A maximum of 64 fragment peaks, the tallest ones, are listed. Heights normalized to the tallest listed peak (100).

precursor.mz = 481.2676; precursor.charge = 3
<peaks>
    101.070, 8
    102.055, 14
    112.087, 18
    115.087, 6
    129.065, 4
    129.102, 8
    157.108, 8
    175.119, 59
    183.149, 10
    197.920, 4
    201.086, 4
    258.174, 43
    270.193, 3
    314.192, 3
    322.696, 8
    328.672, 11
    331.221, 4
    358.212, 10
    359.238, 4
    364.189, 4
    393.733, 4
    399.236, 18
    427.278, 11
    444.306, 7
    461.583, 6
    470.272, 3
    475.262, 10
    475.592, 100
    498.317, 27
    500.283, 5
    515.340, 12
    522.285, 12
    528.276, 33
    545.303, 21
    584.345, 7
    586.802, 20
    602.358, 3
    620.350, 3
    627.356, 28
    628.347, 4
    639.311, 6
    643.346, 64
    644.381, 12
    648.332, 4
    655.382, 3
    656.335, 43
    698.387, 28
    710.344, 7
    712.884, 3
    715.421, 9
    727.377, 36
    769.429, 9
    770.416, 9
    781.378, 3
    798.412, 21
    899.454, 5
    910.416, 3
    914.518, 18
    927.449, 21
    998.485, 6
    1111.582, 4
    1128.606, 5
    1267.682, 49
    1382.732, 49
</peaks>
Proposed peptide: RIEEQAAEAIRR 0.99
Mods: none | Chemical formula: C59H104N22O20 | Calculated mass: 1440.7797 Da | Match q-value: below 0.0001 | Organism: Sordaria macrospora | Precursor neutral mass: 1440.781 Da | Order not shown by the fragments: none
Fragment ions:
p-NH3³⁺: 475.59
y11²⁺: 643.35
y1: 175.12
b11: 1267.68
b5: 656.34
y4²⁺: 258.17
b6: 727.38
b4: 528.28
y6-NH3: 698.39
y5-NH3: 627.36
y4-NH3: 498.32
b7: 798.41
b8: 927.45
y10²⁺: 586.80
y8: 914.52
Imm-R-NH3: 112.09
b3: 399.24
Imm-E: 102.06
y9²⁺: 522.29
y5: 644.38
y4: 515.34
b5²⁺: 328.67
y3-NH3: 427.28
p-H2O³⁺: 475.26
y6²⁺: 358.21
y6: 715.42
y7-NH3: 769.43
a7: 770.42
Imm-Q: 101.07
y5²⁺: 322.70
y1-H2O: 157.11
y3: 444.31
b6-NH3: 710.34
b5-NH3: 639.31
b9: 998.49
a4: 500.28
a8: 899.45
b10: 1111.58
y2: 331.22
internal-AE: 201.09
b6²⁺: 364.19
y7²⁺: 393.73
internal-EAIR: 470.27
b8-NH3: 910.42
b2: 270.19
y2-NH3: 314.19
b7-NH3: 781.38

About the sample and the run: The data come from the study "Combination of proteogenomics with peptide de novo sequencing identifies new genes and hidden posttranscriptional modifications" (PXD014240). In terms of species, the sample is from Sordaria macrospora. Recorded for this sample: strain: R19027 (wild type); genotype: wild type; genome: PRJNA391581; material: mycelium; time: 7 days; medium: BMM liquid medium; method: trypsin digestion, pH 8. The protein sample was treated with trypsin for digestion.